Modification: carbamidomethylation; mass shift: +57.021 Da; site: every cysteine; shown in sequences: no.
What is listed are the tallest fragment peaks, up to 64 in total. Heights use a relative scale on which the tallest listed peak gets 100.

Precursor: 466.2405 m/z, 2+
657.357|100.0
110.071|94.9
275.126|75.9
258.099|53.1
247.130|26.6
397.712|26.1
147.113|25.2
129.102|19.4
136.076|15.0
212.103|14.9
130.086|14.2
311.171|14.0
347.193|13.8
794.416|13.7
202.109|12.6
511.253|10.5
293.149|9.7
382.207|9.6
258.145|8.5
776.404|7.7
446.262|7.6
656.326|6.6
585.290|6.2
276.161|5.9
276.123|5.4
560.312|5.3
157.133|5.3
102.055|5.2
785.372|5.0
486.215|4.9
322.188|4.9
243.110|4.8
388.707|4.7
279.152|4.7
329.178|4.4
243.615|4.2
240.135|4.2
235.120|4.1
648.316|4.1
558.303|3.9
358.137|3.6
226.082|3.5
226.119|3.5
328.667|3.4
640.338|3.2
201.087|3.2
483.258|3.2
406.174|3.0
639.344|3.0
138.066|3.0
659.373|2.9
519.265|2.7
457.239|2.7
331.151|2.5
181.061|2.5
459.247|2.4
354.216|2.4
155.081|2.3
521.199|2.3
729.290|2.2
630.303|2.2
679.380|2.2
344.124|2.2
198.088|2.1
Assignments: 147.113 = y1 +K; 347.193 = y3 +AE; 446.262 = y4 +V; 657.357 = y6 +PN; 794.416 = y7 +H; 397.712 = y7 2+; 275.126 = b2 +HH; 243.615 = b4 2+ +PN; 585.290 = b5 +V; 293.149 = b5 2+; 656.326 = b6 +A; 328.667 = b6 2+; 785.372 = b7 +E; 129.102 = y1-H2O; 130.086 = y1-NH3; 258.145 = y2-H2O; 639.344 = y6-H2O; 776.404 = y7-H2O; 388.707 = y7-H2O 2+; 247.130 = a2; 457.239 = precursor-H2O 2+; 201.087 = internal AE; 212.103 = internal PN; 235.120 = internal HP; 311.171 = internal PNV; 382.207 = internal PNVA; 511.253 = internal PNVAE; 102.055 = imm E; 110.071 = imm H
Best match: HHPNVAEK
Certainty: 99%
Alternative assignments: none
Modifications: none | Bond coverage: 6 of 7 | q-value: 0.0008 | Order taken from the database: P3-N4

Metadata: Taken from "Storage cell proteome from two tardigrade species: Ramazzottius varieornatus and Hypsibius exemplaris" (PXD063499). The study covers Ramazzottius varieornatus and Hypsibius exemplaris. Recorded for this sample: material: storage cells; treatment: starved 48 h. Protease used: trypsin. Mass spectrometer: Orbitrap Exploris 480. Fragmentation method: HCD.